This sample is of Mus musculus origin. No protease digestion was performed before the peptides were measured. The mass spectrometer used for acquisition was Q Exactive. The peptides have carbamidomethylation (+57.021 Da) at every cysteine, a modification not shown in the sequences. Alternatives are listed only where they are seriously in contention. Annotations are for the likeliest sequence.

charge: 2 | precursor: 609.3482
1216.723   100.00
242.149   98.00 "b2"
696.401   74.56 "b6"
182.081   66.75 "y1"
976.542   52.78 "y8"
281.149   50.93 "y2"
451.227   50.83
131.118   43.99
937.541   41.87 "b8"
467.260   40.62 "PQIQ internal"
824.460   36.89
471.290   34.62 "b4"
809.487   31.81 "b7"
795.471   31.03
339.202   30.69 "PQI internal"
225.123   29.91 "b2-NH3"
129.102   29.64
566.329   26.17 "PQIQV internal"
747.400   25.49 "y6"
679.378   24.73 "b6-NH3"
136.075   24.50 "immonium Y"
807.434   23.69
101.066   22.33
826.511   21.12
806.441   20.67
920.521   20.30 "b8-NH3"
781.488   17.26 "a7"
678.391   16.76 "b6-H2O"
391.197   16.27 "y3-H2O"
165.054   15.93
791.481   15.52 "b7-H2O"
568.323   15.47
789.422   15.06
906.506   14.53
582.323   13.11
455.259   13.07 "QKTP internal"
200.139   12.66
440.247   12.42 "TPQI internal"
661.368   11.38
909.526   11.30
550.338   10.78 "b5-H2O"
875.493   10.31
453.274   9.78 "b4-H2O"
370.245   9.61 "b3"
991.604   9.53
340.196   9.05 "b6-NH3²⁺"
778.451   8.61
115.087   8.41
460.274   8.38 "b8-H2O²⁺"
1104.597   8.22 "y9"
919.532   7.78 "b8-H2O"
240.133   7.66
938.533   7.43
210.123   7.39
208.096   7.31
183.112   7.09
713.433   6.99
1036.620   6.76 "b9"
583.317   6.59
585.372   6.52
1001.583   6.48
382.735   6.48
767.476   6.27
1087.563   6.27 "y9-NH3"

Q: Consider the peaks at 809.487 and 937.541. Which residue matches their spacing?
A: The gap comes to 128.054. The residue that fits is glutamine (Q), residue mass 128.059.

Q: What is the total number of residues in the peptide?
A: Length: 10 residues.

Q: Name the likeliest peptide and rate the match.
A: IQKTPQIQVY - 99%

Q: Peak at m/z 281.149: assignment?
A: Peak m/z 281.149 -> y2: the last 2 residues (VY), charge 1+.

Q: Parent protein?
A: Beta-2-microglobulin (B2m, P01887), residues 21 to 30.